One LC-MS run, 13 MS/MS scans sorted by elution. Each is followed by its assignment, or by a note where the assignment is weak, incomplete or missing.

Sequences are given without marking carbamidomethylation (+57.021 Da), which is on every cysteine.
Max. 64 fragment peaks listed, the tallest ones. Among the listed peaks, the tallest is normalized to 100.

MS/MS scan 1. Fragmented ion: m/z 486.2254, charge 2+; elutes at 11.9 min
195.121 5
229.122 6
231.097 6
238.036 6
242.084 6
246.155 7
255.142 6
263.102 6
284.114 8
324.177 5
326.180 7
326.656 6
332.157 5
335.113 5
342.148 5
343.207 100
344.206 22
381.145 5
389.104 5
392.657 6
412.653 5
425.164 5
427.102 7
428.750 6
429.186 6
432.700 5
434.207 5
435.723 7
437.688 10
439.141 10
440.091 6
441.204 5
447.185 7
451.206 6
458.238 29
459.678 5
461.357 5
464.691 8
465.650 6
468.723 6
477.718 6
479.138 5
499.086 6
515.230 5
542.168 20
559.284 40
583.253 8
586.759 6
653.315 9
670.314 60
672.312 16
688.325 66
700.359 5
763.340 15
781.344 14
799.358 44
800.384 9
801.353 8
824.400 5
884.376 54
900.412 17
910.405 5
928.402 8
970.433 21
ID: ATE[Dehydrated]ETDPAR (0.80); or ATEE[Dehydrated]TDPAR (0.05)
The fragments leave the site open.
Protein's organism: Caulobacter vibrioides
Measured neutral mass: 970.436 Da
Fragment assignments for the first candidate: int(ET) = 231.097, y2 = 246.155, y3-NH3 = 326.180, y3 = 343.207, y4-NH3 = 441.204, y4 = 458.238, prec-NH3(2+) = 477.718, y5 = 559.284, y6-H2O = 670.314, y6 = 688.325, y7-H2O = 781.344, y7 = 799.358, y8 = 900.412

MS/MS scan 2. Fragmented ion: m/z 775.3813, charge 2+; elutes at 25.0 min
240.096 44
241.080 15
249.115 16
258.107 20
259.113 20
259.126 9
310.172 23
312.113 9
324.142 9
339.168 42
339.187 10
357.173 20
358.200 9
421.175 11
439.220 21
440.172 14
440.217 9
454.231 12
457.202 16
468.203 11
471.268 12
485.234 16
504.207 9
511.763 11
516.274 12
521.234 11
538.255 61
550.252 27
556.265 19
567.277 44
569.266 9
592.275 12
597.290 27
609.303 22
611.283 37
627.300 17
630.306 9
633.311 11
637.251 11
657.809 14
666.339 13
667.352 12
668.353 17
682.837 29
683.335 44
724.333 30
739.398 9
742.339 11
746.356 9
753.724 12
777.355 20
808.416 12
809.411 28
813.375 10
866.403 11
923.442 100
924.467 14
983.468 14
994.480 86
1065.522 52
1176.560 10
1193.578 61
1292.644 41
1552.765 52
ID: EQVQAADAAVQQ[Deamidated]YK (0.98)
Mods: deamidation on Q12
Calculated mass: 1548.7420 Da
Precursor error: +3.9 ppm
Protein's organism: Caulobacter vibrioides
Measured neutral mass: 1548.748 Da
Fragment assignments: b2-H2O = 240.096, b2-NH3 = 241.080, b2 = 258.107, y2 = 310.172, b3-H2O = 339.168, b3 = 357.173, y3 = 439.220, b4-NH3 = 468.203, b4 = 485.234, b5-H2O = 538.255, y4-NH3 = 550.252, b5 = 556.265, y4 = 567.277, y11(2+) = 597.290, b6-H2O = 609.303, b6 = 627.300, y5 = 666.339, b7-H2O = 724.333, b7 = 742.339, y7 = 808.416, b8 = 813.375, b9-H2O = 866.403, y8 = 923.442, b10 = 983.468, y9 = 994.480, y10 = 1065.522, y11-NH3 = 1176.560, y11 = 1193.578, y12 = 1292.644

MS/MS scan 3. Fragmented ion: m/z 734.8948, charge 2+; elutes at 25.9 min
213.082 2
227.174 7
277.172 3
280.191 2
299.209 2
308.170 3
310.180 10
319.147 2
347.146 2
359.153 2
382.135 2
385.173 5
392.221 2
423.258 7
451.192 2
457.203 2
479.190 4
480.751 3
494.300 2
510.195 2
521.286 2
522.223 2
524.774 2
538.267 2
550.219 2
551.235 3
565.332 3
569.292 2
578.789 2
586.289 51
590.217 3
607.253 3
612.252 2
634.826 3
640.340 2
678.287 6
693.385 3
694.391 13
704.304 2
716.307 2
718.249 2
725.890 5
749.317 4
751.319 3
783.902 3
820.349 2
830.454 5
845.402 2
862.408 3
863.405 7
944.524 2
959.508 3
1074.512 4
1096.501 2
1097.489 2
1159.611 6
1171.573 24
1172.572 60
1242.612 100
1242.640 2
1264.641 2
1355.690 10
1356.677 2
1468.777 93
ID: ILAPDEHQAAIYK (0.99)
Mods: none
Calculated mass: 1467.7722 Da
Precursor error: +2.0 ppm
Protein's organism: Caulobacter vibrioides
Measured neutral mass: 1467.775 Da
Fragment assignments: b2 = 227.174, y2 = 310.180, int(DEH) = 382.135, y3 = 423.258, int(PDEH) = 479.190, y4 = 494.300, int(DEHQ) = 510.195, y5 = 565.332, y10(2+) = 586.289, int(PDEHQA) = 678.287, y6 = 693.385, prec-H2O(2+) = 725.890, y7 = 830.454, y8 = 959.508, y9 = 1074.512, b11 = 1159.611, y10 = 1171.573, y11 = 1242.612, y12 = 1355.690, prec = 1468.777

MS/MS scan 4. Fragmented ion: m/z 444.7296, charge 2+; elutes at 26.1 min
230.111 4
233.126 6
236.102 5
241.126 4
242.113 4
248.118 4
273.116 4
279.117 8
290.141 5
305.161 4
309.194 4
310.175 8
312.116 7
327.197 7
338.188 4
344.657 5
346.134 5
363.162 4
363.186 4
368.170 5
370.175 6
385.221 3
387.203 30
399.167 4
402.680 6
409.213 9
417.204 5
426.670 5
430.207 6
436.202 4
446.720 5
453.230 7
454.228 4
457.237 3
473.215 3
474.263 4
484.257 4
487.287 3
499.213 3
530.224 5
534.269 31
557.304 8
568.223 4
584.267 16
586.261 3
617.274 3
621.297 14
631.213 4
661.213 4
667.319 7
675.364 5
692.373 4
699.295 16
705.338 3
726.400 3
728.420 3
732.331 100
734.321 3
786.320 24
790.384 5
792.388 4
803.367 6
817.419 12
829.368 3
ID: ALT[Dehydrated]SFPDR (0.85); or anything else (0.15)
Mods: dehydration on T3
Calculated mass: 887.4501 Da
Precursor error: -6.1 ppm
Protein's organism: Caulobacter vibrioides
Measured neutral mass: 887.445 Da
Fragment assignments: y2-NH3 = 273.116, y2 = 290.141, y3-NH3 = 370.175, y3 = 387.203, y7(2+) = 409.213, b5-H2O = 484.257, y4 = 534.269, y5 = 621.297, y7 = 817.419

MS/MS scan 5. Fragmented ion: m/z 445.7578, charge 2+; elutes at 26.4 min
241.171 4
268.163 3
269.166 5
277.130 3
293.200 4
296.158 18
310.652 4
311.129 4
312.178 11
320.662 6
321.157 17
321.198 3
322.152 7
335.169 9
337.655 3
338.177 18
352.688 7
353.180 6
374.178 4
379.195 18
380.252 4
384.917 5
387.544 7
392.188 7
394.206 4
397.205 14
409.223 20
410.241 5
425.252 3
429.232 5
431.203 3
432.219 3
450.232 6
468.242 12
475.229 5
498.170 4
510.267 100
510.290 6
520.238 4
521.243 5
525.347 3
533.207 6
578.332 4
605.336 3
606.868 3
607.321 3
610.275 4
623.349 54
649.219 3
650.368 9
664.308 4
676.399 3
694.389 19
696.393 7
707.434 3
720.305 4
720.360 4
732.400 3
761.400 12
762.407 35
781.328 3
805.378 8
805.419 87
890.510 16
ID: LT[Dehydrated]AITAYR (0.90)
Mods: dehydration on T2
Calculated mass: 889.5022 Da
Precursor error: -1.2 ppm
Protein's organism: Caulobacter vibrioides
Measured neutral mass: 889.501 Da
Fragment assignments: b3 = 268.163, y5(2+) = 312.178, y2-NH3 = 321.157, y2 = 338.177, y3-NH3 = 392.188, y3 = 409.223, y4 = 510.267, y5-H2O = 605.336, y5 = 623.349, y6 = 694.389, prec = 890.510

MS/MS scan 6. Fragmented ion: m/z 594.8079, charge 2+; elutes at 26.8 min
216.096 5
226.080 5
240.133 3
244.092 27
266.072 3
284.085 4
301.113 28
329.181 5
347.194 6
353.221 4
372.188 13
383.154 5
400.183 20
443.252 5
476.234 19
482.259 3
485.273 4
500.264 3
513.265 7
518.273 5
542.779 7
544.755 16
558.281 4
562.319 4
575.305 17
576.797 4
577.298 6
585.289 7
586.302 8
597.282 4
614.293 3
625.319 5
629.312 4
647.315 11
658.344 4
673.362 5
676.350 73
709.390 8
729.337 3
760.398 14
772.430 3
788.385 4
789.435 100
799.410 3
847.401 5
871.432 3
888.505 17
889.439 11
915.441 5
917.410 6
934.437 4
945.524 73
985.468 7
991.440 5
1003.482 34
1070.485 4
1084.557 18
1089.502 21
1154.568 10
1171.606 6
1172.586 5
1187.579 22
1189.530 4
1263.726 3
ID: NEGVITVEEAK (0.99)
Mods: none
Calculated mass: 1187.6034 Da
Precursor error: -1.8 ppm
Protein's organism: Caulobacter vibrioides
Measured neutral mass: 1187.601 Da
Fragment assignments: a2 = 216.096, b2-H2O = 226.080, b2 = 244.092, b3-NH3 = 284.085, b3 = 301.113, y3-H2O = 329.181, y3 = 347.194, a4 = 372.188, b4-NH3 = 383.154, b4 = 400.183, int(ITVE) = 443.252, y4 = 476.234, a5 = 485.273, b5 = 513.265, y5-NH3 = 558.281, y5 = 575.305, prec-NH3(2+) = 586.302, b6-NH3 = 597.282, y6-H2O = 658.344, y6 = 676.350, y7 = 789.435, y8 = 888.505, y9 = 945.524

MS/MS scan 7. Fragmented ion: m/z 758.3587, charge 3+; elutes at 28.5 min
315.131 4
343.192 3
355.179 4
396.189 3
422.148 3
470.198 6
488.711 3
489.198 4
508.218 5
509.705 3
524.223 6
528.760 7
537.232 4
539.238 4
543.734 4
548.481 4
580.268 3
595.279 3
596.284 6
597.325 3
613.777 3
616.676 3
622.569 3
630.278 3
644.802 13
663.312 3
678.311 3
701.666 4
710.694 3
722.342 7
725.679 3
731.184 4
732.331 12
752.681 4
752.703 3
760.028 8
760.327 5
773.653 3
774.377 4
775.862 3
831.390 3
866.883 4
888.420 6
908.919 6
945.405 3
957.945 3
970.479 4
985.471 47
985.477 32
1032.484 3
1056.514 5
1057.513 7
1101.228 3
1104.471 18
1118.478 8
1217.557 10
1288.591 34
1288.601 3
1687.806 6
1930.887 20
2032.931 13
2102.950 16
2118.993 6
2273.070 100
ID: VAATDAGHDEHLAPGVYVDAAGH (0.99)
Mods: none
Calculated mass: 2272.0509 Da
Precursor error: +1.5 ppm
Protein's organism: Caulobacter vibrioides
Measured neutral mass: 2272.054 Da
Fragment assignments: int(DAAG) = 315.131, b4 = 343.192, y4 = 355.179, y5 = 470.198, y11(2+) = 528.760, b11-H2O(2+) = 543.734, b13(2+) = 644.802, y7 = 732.331, prec-NH3(3+) = 752.681, y15(2+) = 775.862, y8 = 831.390, y9 = 888.420, y10 = 985.477, y11 = 1056.514, b11 = 1104.471, b12 = 1217.557, b13 = 1288.591, y16 = 1687.806, y19 = 1930.887, y21 = 2102.950, prec = 2273.070

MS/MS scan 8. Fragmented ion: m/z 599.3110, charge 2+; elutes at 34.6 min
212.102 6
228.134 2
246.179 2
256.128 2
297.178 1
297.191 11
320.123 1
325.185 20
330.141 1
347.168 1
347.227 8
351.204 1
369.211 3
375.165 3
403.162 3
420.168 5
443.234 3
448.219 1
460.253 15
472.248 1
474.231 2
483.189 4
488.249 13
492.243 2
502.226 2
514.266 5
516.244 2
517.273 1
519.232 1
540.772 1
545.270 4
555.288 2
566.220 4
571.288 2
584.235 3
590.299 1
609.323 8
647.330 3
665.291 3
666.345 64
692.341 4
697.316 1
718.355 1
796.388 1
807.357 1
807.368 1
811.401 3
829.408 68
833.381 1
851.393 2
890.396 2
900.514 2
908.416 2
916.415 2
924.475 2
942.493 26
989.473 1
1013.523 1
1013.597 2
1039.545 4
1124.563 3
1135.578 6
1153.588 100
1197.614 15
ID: T[Dehydrated]TALYGFDTVK (0.45); or TT[Dehydrated]ALYGFDTVK (0.45)
The fragments leave the site open.
Protein's organism: Caulobacter vibrioides
Measured neutral mass: 1196.607 Da
Fragment assignments for the first candidate: a3 = 228.134, y2 = 246.179, b3 = 256.128, int(GFD) = 320.123, y3 = 347.227, b4-H2O = 351.204, b4 = 369.211, int(YGFD) = 483.189, b5-H2O = 514.266, b6-H2O = 571.288, prec-H2O(2+) = 590.299, y5 = 609.323, y6 = 666.345, b7-H2O = 718.355, y7-H2O = 811.401, y7 = 829.408, b8-H2O = 833.381, b8 = 851.393, y8-H2O = 924.475, y8 = 942.493, y9 = 1013.523, prec = 1197.614

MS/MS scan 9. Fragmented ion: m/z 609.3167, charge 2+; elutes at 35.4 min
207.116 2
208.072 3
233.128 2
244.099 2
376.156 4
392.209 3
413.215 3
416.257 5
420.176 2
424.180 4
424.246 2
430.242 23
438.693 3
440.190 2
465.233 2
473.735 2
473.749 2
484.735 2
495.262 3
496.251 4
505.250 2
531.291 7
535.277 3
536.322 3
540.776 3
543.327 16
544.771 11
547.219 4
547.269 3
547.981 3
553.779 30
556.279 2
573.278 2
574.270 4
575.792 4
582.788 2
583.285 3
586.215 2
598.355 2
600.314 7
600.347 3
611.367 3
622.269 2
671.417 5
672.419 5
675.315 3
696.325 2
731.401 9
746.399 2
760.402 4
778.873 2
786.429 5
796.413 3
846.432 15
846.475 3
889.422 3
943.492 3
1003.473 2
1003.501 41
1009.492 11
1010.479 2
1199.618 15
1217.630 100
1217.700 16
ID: TLGCDKLPSAR (0.99)
Mods: only the fixed ones
Calculated mass: 1216.6234 Da
Precursor error: -3.7 ppm
Protein's organism: Caulobacter vibrioides
Measured neutral mass: 1216.619 Da
Fragment assignments: y4-NH3 = 413.215, y4 = 430.242, y8-NH3(2+) = 465.233, y5 = 543.327, b5 = 547.219, prec-H2O(2+) = 600.314, y6 = 671.417, b6 = 675.315, y9 = 1003.501, prec = 1217.630

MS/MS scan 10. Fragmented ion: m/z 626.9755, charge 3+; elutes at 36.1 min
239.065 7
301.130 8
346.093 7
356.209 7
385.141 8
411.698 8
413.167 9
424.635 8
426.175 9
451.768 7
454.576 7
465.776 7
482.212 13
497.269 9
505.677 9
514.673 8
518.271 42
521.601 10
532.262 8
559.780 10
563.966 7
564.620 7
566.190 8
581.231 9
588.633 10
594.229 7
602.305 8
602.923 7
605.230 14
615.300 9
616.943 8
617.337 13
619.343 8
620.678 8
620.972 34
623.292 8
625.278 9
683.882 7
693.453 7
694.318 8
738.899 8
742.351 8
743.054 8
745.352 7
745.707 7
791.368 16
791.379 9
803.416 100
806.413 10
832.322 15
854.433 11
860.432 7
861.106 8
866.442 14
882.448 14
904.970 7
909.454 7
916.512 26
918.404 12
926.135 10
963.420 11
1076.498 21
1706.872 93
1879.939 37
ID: N[Deamidated]GPDEAHQLLWVYHAK (0.90)
Mods: deamidation on N1
Calculated mass: 1877.9060 Da
Precursor error: -0.7 ppm
Protein's organism: Caulobacter vibrioides
Measured neutral mass: 1877.905 Da
Fragment assignments: int(YH) = 301.130, b4 = 385.141, int(PDEA) = 413.167, b9(2+) = 482.212, y4 = 518.271, y15(3+) = 588.633, y5 = 617.337, prec-H2O(3+) = 620.972, b11-NH3(2+) = 623.292, y12-H2O(2+) = 738.899, y6 = 803.416, b8-H2O = 832.322, y15(2+) = 882.448, y7 = 916.512, b9 = 963.420, b10 = 1076.498, y14 = 1706.872

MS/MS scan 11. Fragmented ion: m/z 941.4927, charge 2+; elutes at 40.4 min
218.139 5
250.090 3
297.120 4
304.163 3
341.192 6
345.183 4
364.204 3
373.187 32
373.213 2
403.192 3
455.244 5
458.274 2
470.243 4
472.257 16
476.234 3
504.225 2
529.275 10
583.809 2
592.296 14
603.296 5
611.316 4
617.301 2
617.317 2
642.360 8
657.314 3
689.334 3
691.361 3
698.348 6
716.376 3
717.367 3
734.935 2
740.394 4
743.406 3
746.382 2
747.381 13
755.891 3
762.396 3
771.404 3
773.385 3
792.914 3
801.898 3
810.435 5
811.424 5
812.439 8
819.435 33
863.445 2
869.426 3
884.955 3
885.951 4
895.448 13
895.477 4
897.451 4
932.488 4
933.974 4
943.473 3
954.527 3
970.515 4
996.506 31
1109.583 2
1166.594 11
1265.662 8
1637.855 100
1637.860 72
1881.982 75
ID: IMPQFVGLTFGVHNGHK (0.99)
Mods: none
Calculated mass: 1880.9720 Da
Precursor error: -0.6 ppm
Protein's organism: Caulobacter vibrioides
Measured neutral mass: 1880.971 Da
Fragment assignments: int(FVG) = 304.163, y3 = 341.192, int(PQF) = 373.187, y4 = 455.244, b4 = 470.243, int(PQFV) = 472.257, int(MPQF) = 504.225, int(PQFVG) = 529.275, y11(2+) = 583.809, y5 = 592.296, b5 = 617.317, int(PQFVGL) = 642.360, y6 = 691.361, y13-NH3(2+) = 698.348, b6 = 716.376, b14-H2O(2+) = 762.396, b14(2+) = 771.404, y15-H2O(2+) = 810.435, y15(2+) = 819.435, y16(2+) = 884.955, y8 = 895.448, prec-H2O(2+) = 932.488, b9-NH3 = 970.515, y9 = 996.506, y10 = 1109.583, y11 = 1166.594, y12 = 1265.662, y15 = 1637.855, prec = 1881.982

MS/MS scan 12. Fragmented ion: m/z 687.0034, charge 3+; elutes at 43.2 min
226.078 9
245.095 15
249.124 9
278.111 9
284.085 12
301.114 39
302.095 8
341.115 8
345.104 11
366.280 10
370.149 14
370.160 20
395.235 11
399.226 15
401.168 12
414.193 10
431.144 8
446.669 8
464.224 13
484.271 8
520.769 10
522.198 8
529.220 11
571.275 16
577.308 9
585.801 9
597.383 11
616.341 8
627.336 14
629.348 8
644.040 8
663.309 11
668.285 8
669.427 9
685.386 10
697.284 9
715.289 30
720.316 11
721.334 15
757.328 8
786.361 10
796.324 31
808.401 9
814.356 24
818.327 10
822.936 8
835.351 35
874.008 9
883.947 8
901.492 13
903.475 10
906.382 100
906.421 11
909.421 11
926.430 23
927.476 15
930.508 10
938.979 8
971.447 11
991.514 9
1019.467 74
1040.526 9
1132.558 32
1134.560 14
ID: DQGIDGEVLLIADGNGD[Dehydrated]FTK (0.50); or DQGIDGEVLLIADGNGDFT[Dehydrated]K (0.35); or anything else (0.15)
The fragments leave the site open.
Protein's organism: Caulobacter vibrioides
Measured neutral mass: 2057.988 Da
Fragment assignments for the first candidate: b2-H2O = 226.078, int(FT) = 249.124, b3-NH3 = 284.085, b3 = 301.114, int(DGE) = 302.095, y3 = 395.235, int(DGEV) = 401.168, b4 = 414.193, b5 = 529.220, y6 = 663.309, b7-H2O = 697.284, b7 = 715.289, a8 = 786.361, b8 = 814.356, y8-NH3 = 818.327, y8 = 835.351, y9 = 906.382, b9-H2O = 909.421, y10 = 1019.467, b10 = 1040.526, y11 = 1132.558

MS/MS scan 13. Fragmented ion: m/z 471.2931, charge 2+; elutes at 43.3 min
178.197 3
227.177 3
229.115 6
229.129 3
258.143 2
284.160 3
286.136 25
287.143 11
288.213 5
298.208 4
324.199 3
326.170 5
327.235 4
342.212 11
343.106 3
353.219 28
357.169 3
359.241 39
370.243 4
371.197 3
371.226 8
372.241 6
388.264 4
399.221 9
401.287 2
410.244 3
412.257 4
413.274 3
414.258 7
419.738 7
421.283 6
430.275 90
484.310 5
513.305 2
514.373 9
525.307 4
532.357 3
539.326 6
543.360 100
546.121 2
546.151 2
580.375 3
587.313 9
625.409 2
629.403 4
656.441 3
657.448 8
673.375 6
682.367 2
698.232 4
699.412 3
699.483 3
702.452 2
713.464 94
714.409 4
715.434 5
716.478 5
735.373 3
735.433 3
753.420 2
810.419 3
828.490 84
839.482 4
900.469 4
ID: LDGLLALAR (0.99)
Mods: none
Calculated mass: 940.5706 Da
Precursor error: +1.1 ppm
Protein's organism: Caulobacter vibrioides
Measured neutral mass: 940.572 Da
Fragment assignments: b2 = 229.115, y2-NH3 = 229.129, a3 = 258.143, b3 = 286.136, y3-NH3 = 342.212, y3 = 359.241, a4 = 371.226, b4 = 399.221, y4 = 430.275, y5 = 543.360, y6 = 656.441, y7 = 713.464, y8 = 828.490

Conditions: Sample source (organism): Caulobacter vibrioides NA1000. The sample: strain: NA1000; material: whole cells. Digestion was done with trypsin. For these measurements the instrument was timsTOF Pro.